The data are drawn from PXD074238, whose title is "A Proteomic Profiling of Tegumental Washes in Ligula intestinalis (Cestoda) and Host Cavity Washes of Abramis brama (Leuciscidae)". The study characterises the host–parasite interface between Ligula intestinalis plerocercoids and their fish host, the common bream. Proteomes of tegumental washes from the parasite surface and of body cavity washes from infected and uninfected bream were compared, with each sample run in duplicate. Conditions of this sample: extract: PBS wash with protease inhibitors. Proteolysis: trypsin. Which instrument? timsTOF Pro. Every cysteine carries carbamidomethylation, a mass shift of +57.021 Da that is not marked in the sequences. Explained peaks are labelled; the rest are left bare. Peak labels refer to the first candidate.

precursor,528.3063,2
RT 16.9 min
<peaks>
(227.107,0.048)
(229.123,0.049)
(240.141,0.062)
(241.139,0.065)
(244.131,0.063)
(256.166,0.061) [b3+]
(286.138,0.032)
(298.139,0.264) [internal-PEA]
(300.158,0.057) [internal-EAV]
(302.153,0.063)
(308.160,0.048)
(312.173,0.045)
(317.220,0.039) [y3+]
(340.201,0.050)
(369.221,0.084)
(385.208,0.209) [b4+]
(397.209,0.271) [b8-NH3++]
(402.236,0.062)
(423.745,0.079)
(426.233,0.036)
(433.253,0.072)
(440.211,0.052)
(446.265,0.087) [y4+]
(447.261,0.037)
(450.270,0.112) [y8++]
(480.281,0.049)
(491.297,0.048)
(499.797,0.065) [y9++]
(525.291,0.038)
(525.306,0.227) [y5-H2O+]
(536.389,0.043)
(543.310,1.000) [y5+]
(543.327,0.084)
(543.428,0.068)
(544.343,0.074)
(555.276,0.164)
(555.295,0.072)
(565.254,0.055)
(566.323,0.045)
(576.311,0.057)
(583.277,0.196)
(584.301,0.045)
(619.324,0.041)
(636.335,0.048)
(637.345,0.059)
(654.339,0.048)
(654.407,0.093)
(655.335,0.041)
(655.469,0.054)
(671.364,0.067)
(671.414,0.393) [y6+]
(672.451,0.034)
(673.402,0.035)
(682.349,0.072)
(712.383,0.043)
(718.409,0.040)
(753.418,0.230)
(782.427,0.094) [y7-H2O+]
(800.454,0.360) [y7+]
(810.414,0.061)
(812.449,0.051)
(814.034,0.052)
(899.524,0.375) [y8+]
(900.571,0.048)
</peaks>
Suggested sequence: GVVEKPEAVK
Certainty: 0.99
Molecular formula: C47H82N12O15
Calculated monoisotopic mass: 1054.6023 Da
Precursor error: -4.0 ppm
Share of listed intensity explained: 54%
Measured neutral mass: 1054.598 Da
Residues the ladder does not order: A8-K10